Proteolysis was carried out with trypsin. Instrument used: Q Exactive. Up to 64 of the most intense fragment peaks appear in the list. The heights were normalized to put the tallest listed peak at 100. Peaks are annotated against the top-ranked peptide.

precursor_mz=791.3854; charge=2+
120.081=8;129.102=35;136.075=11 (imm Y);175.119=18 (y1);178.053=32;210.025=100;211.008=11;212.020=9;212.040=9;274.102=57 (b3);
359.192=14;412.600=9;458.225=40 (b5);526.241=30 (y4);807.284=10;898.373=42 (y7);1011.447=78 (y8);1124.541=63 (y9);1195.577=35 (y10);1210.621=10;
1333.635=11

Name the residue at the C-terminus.
R = arginine.

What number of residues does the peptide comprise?
Number of residues: 14.

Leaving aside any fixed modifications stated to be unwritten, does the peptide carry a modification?
Nope.

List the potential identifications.
TGDIAIIQEDGYMR
Estimated confidence: 0.99
Also possible: none found

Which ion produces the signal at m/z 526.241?
The peak at m/z 526.241 is y4: the last 4 residues (GYMR), charge 1+.

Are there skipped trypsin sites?
Missed sites: 0.